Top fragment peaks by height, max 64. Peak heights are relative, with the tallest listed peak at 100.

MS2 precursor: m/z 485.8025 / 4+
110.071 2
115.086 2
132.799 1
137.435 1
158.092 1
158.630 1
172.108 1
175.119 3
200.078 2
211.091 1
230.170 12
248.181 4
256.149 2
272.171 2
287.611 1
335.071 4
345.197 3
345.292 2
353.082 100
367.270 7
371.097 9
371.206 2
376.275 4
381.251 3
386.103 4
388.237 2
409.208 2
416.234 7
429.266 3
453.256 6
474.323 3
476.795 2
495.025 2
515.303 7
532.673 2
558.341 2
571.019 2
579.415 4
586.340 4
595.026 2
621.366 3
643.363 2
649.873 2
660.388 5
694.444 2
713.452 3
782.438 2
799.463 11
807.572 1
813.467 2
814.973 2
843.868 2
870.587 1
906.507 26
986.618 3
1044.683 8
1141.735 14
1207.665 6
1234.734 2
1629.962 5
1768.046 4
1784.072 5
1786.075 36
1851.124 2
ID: (+229.16)-DAVAGRPPVDK(+229.16)K(+229.16)
P(correct): 99%
Monoisotopic mass: 1939.1823 Da | Precursor error: -0.7 ppm | Explained intensity: 28% | Source protein: Atlastin GTPase 3 (ATL3, A0A8C0RFK5) | Residues: 533-544 | Taxon: Canis lupus | Neutral mass: 1939.181 Da
Interpreted peaks: 230.17 is intact tag, 345.20 is b1, 367.27 is y2++, 376.28 is y1, 381.25 is y6+++, 388.24 is a2, 409.21 is internal PPVD, 416.23 is b2, 474.32 is y4++, 515.30 is b3, 532.67 is y11+++, 558.34 is a4, 586.34 is b4, 643.36 is b5, 713.45 is y9++, 782.44 is b6-NH3, 799.46 is b6, 1044.68 is y5, 1141.74 is y6, 1207.67 is b10

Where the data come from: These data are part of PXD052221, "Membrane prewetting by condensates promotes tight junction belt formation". The biological source of the sample is Canis lupus familiaris. The sample: strain: MDCK-II. Enzyme used for proteolysis: trypsin. The peptides were measured on Orbitrap Fusion Lumos.